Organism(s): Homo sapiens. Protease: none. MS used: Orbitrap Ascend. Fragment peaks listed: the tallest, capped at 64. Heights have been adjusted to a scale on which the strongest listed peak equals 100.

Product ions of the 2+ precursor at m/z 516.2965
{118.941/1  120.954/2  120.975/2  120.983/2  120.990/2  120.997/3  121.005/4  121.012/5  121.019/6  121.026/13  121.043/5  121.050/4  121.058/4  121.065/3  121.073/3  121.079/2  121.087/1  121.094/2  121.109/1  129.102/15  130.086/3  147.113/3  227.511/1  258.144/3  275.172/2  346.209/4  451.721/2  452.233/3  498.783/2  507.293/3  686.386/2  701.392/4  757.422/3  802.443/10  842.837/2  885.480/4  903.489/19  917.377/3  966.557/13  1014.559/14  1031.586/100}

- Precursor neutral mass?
  The m/z less the proton mass (1.00728), all multiplied by 2, is 1030.578 Da.

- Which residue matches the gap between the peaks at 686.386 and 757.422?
  Measured gap 71.036 versus residue mass 71.037: a match to alanine (A).

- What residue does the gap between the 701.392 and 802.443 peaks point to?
  The spacing comes out at 101.051. That corresponds to threonine (T), residue mass 101.048.

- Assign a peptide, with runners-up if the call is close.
  KTTQNLAQK
Confidence in the match: 99%

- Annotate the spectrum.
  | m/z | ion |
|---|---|
| 129.10 | y1-H2O |
| 130.09 | y1-NH3 |
| 147.11 | y1 |
| 258.14 | y2-NH3 |
| 275.17 | y2 |
| 346.21 | y3 |
| 507.29 | p-H2O^2 |
| 686.39 | b6 |
| 701.39 | y6 |
| 757.42 | b7 |
| 802.44 | y7 |
| 885.48 | b8 |
| 903.49 | y8 |
| 1031.59 | p |

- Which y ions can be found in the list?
  y1, y2, y3, y6, y7 and y8.

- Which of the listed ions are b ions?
  b6, b7 and b8.